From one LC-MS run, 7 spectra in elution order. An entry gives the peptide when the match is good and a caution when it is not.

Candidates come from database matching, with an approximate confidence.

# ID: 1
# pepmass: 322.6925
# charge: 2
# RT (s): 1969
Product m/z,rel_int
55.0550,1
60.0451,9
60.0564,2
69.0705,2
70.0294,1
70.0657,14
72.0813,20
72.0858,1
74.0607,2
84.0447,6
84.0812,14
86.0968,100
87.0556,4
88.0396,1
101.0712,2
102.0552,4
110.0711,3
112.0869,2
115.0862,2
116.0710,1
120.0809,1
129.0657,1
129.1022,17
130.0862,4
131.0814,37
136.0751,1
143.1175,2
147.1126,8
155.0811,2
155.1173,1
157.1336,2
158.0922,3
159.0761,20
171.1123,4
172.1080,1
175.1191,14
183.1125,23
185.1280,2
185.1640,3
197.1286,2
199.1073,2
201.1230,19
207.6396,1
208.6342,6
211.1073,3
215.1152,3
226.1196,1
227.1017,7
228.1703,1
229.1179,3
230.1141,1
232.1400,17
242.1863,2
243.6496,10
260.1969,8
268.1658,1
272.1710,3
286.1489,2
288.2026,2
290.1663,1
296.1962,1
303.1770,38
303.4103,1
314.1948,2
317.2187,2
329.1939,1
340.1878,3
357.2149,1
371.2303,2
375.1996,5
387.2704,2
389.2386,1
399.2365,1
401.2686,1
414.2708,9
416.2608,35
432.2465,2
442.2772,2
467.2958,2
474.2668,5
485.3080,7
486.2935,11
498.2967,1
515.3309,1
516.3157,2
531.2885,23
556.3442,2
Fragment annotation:
147.1126  y1
260.1969  y2
317.2187  y3
414.2708  y4
207.6396  y4²⁺
485.3080  y5
556.3442  y6
159.0761  b2
230.1141  b3
129.1022  y1-H2O
130.0862  y1-NH3
242.1863  y2-H2O
60.0451  a1
131.0814  a2
226.1196  internal APG
268.1658  internal PGL
70.0657  Imm-P
84.0812  Imm-K-NH3
86.0968  Imm-L/I
Likeliest peptide: SAAPGLK as its M+1 isotope 90%

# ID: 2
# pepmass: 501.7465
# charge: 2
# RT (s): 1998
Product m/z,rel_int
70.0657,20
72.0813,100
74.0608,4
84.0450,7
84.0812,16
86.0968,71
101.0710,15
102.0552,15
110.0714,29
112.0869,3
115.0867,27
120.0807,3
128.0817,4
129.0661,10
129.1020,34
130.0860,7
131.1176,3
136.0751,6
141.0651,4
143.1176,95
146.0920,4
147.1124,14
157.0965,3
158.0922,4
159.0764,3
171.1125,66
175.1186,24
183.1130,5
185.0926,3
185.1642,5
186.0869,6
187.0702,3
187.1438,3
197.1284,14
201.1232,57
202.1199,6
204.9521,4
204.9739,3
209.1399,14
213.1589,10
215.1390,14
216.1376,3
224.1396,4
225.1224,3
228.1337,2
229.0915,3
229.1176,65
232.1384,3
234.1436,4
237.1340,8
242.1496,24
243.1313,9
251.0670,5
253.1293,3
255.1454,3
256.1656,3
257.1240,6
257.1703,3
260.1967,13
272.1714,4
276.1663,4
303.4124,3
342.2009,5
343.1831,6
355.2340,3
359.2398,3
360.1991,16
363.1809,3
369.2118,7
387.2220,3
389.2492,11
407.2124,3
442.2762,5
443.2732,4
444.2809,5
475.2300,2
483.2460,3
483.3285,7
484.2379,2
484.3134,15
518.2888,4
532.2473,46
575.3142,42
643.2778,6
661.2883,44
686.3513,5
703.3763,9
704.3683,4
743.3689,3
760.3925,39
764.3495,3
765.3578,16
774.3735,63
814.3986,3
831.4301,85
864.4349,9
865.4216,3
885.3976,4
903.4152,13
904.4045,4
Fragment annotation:
175.1186  y1
360.1991  y3
475.2300  y4
532.2473  y5
661.2883  y6
774.3735  y7
903.4152  y8
229.1176  b2
342.2009  b3
158.0922  y1-NH3
643.2778  y6-H2O
885.3976  y8-H2O
201.1232  a2
72.0813  Imm-V
84.0450  Imm-E-H2O
86.0968  Imm-L/I
102.0552  Imm-E
112.0869  Imm-R-NH3
Likeliest peptide: VELEGDNAR 99%

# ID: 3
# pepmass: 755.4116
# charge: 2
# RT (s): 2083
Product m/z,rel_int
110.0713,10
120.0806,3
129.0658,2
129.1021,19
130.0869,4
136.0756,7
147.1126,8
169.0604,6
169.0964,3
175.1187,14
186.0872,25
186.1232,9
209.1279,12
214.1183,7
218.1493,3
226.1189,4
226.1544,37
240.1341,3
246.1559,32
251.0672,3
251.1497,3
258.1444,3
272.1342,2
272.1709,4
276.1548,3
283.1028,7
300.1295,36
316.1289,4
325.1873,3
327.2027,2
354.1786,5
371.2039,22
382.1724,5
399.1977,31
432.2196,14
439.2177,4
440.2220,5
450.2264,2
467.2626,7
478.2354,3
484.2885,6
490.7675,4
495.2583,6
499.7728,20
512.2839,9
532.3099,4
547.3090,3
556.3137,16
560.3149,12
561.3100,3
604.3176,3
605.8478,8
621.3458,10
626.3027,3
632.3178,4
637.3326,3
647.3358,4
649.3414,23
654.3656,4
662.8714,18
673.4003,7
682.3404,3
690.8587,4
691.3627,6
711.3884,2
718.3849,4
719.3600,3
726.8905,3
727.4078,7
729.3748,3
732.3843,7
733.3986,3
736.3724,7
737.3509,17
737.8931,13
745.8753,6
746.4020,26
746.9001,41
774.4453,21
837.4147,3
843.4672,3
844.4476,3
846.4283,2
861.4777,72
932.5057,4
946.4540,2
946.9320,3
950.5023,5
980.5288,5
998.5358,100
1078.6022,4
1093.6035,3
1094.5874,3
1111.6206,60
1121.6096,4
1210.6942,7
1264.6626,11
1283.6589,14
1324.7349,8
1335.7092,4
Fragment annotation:
175.1187  y1
246.1559  y2
432.2196  y4
560.3149  y5
673.4003  y6
774.4453  y7
861.4777  y8
998.5358  y9
499.7728  y9²⁺
1111.6206  y10
556.3137  y10²⁺
1210.6942  y11
605.8478  y11²⁺
1324.7349  y12
662.8714  y12²⁺
186.0872  b2
300.1295  b3
399.1977  b4
512.2839  b5
649.3414  b6
736.3724  b7
837.4147  b8
950.5023  b9
1078.6022  b10
1264.6626  b12
1335.7092  b13
843.4672  y8-H2O
844.4476  y8-NH3
980.5288  y9-H2O
490.7675  y9-H2O²⁺
1093.6035  y10-H2O
1094.5874  y10-NH3
547.3090  y10-H2O²⁺
718.3849  y13-NH3²⁺
169.0604  b2-NH3
283.1028  b3-NH3
382.1724  b4-NH3
495.2583  b5-NH3
632.3178  b6-NH3
272.1342  a3
371.2039  a4
484.2885  a5
621.3458  a6
746.4020  p-H2O²⁺
746.9001  p-NH3²⁺
186.1232  internal KG
214.1183  internal NV
251.1497  internal LH
327.2027  internal NVL
110.0713  Imm-H
Likeliest peptide: GQNVLHSTLKGEAR 99%

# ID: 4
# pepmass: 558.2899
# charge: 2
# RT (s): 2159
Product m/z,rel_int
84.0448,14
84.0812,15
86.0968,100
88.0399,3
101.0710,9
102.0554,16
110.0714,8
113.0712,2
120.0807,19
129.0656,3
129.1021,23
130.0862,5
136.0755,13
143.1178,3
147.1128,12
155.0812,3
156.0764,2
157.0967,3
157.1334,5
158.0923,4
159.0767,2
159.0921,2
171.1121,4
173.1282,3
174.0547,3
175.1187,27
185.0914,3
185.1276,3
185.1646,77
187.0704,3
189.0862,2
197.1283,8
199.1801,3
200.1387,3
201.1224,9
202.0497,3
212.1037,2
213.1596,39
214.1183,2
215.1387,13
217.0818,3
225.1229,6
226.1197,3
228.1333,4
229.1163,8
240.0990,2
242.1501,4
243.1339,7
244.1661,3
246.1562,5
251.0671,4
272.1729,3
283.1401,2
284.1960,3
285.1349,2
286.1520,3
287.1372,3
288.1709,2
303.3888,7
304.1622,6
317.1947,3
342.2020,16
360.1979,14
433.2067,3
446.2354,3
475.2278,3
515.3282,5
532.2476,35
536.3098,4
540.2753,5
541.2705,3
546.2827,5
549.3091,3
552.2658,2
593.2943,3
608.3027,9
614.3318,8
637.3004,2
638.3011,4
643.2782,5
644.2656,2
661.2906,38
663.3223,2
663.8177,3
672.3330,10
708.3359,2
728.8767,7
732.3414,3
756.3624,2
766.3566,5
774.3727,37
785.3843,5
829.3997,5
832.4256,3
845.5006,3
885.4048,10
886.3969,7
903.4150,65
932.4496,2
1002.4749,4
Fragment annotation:
175.1187  y1
246.1562  y2
360.1979  y3
475.2278  y4
532.2476  y5
661.2906  y6
774.3727  y7
903.4150  y8
1002.4749  y9
213.1596  b2
342.2020  b3
158.0923  y1-NH3
643.2782  y6-H2O
644.2656  y6-NH3
885.4048  y8-H2O
886.3969  y8-NH3
185.1646  a2
159.0767  internal EG-CO
187.0704  internal EG
201.1224  internal VE-CO
215.1387  internal EL-CO
225.1229  internal EL-H2O
229.1163  internal VE
243.1339  internal EL
84.0448  Imm-E-H2O
86.0968  Imm-L/I
88.0399  Imm-D
102.0554  Imm-E
Likeliest peptide: LVELEGDNAR 99%

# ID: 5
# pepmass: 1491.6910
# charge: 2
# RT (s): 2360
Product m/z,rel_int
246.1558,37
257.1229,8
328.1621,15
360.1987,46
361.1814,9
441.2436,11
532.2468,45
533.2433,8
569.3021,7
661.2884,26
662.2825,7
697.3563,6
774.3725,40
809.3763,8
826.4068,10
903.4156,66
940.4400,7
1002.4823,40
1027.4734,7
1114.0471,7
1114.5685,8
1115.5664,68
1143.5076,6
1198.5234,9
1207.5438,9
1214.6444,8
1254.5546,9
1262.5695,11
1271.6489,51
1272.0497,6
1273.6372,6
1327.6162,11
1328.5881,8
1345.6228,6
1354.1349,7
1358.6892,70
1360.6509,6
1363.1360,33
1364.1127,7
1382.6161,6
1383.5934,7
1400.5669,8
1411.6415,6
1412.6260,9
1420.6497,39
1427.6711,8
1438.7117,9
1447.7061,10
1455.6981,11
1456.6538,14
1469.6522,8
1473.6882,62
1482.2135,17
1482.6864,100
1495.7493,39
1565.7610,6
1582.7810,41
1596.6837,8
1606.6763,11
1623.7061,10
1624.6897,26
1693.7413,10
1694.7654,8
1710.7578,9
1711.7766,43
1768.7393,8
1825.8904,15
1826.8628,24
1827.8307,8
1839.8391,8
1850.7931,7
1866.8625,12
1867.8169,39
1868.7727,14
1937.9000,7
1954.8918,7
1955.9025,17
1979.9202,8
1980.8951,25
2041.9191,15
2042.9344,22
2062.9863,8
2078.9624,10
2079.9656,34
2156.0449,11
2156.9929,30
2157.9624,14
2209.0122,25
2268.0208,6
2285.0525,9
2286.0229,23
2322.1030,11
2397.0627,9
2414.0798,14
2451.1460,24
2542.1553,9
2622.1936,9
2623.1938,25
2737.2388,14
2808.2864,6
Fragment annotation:
246.1558  y2
360.1987  y3
532.2468  y5
661.2884  y6
774.3725  y7
903.4156  y8
1002.4823  y9
1115.5664  y10
1214.6444  y11
1271.6489  y12
1358.6892  y13
1495.7493  y14
1582.7810  y15
1826.8628  y17
1955.9025  y18
2042.9344  y19
2156.9929  y20
2286.0229  y21
1143.5076  y21²⁺
2414.0798  y22
1207.5438  y22²⁺
2542.1553  y23
1420.6497  y26²⁺
257.1229  b3
328.1621  b4
441.2436  b5
569.3021  b6
697.3563  b7
826.4068  b8
940.4400  b9
1027.4734  b10
1400.5669  b13
1624.6897  b15
1768.7393  b17
1867.8169  b18
1980.8951  b19
2079.9656  b20
2209.0122  b21
2322.1030  b22
2451.1460  b23
1254.5546  b24²⁺
2623.1938  b25
2737.2388  b26
2808.2864  b27
1565.7610  y15-NH3
1694.7654  y16-NH3
1937.9000  y18-H2O
2268.0208  y21-H2O
2397.0627  y22-NH3
1198.5234  y22-H2O²⁺
1262.5695  y23-H2O²⁺
1411.6415  y26-H2O²⁺
809.3763  b8-NH3
1383.5934  b13-NH3
1606.6763  b15-H2O
1850.7931  b18-NH3
1596.6837  a15
1482.6864  p-H2O²⁺
Likeliest peptide: AANALQQENSEN[+0.9840]ESHSGVLVELEGDNAR 90%

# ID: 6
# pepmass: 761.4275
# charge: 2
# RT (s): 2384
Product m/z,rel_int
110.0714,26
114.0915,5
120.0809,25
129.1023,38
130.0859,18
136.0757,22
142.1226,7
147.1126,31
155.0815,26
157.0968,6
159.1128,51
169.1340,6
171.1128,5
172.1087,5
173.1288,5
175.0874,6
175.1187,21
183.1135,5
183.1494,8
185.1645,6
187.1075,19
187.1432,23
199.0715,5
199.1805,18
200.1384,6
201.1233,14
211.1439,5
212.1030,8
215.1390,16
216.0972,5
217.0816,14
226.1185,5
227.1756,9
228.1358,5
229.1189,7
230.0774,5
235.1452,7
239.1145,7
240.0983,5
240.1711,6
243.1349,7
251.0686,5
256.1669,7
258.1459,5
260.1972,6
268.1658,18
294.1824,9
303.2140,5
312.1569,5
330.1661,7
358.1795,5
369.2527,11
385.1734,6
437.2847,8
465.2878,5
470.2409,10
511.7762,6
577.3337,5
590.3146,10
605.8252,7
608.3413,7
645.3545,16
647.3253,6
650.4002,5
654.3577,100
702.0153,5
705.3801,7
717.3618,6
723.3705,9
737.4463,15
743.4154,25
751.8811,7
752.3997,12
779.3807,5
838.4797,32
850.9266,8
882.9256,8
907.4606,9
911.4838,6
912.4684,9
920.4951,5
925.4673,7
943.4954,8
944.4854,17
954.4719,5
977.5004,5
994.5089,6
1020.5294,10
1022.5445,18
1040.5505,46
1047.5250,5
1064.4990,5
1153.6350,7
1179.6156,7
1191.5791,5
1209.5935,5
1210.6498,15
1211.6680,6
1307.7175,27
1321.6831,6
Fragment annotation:
147.1126  y1
303.2140  y2
650.4002  y5
838.4797  y7
1040.5505  y8
1153.6350  y9
1210.6498  y10
605.8252  y10²⁺
1307.7175  y11
654.3577  y11²⁺
215.1390  b2
943.4954  b9
129.1023  y1-H2O
130.0859  y1-NH3
1022.5445  y8-H2O
511.7762  y8-H2O²⁺
645.3545  y11-H2O²⁺
294.1824  b3-H2O
925.4673  b9-H2O
187.1432  a2
268.1658  internal PGL
470.2409  internal PGLW[+15.9949]
136.0757  Imm-Y
Likeliest peptide: LTPGLW[+15.9949]TSAYLRK 90%

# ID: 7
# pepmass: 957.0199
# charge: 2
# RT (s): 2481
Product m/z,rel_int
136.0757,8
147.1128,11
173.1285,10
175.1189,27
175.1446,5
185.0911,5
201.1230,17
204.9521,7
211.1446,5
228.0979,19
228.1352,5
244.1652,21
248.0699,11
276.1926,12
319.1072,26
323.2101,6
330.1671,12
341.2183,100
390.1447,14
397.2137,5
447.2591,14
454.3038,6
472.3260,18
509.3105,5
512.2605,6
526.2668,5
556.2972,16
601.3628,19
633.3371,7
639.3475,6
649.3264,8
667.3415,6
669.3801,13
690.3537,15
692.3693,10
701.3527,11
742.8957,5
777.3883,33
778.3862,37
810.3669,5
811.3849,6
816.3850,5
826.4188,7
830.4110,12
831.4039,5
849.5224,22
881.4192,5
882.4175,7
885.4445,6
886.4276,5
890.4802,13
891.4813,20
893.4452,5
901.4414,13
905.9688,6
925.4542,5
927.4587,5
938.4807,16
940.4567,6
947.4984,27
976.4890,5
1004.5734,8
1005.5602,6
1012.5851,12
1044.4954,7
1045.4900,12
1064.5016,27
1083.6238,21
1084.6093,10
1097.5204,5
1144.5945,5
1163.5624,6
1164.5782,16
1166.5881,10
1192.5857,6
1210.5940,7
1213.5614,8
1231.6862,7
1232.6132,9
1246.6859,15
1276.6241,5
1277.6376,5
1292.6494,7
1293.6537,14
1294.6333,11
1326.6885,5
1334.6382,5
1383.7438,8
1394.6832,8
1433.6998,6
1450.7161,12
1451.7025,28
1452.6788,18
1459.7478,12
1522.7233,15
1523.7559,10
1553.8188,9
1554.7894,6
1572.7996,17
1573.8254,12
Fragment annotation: -
Likeliest peptide: unassigned

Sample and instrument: The peptides come from proteins digested with trypsin. Spectra were acquired by HCD fragmentation; the instrument was Orbitrap Fusion.